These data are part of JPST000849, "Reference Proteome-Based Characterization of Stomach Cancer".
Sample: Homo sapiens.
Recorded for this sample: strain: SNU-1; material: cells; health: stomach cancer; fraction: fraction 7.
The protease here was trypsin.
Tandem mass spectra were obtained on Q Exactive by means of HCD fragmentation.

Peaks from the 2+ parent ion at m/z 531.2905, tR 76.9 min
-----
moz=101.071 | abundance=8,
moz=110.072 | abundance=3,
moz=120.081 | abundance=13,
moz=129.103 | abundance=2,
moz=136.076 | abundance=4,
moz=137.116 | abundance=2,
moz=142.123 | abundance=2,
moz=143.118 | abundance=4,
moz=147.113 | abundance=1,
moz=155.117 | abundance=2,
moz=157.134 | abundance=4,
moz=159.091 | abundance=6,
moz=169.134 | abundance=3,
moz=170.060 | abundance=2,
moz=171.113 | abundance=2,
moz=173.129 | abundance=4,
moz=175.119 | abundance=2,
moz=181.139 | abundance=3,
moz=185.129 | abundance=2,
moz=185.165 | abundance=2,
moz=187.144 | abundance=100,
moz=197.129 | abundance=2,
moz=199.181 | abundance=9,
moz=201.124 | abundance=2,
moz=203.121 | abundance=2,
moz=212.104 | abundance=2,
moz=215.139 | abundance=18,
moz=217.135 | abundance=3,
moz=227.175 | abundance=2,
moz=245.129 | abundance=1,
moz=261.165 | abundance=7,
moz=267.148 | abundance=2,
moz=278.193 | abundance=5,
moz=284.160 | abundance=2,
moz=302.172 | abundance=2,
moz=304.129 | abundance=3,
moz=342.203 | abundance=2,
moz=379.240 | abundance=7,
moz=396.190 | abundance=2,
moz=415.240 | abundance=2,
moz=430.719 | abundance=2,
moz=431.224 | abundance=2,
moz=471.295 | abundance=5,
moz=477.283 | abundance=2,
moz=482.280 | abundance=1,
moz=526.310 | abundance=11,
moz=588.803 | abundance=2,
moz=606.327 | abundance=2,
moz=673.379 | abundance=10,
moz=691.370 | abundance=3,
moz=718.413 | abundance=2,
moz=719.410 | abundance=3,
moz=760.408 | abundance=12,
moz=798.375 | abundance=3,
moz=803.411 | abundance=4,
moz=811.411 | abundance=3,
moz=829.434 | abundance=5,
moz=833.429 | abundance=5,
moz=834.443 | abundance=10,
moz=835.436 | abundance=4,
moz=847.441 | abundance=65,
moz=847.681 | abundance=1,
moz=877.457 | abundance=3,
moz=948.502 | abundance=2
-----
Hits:
1. TLSSFFTPR(+6.02) - 99%
Modified residues: a heavy SILAC label on R9 | Error: +1.5 ppm | Matched intensity: 67% | Backbone bonds with an ion: 7 of 8 | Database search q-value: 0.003 | From protein: DNA ligase 1 (LIG1, P18858) | Protein's organism: Homo sapiens | Residues whose order the peaks leave open: T1-L2
Assignments: immonium F at 120.081, internal LS-CO at 173.129, y1 at 181.139, a2 at 187.144, b2-H2O at 197.129, internal LS at 201.124, b2 at 215.139, y2-NH3 at 261.165, y2 at 278.193, b3-H2O at 284.160, b3 at 302.172, y3 at 379.240, internal FFT at 396.190, y4 at 526.310, y5 at 673.379, y6 at 760.408, y7-H2O at 829.434, y7 at 847.441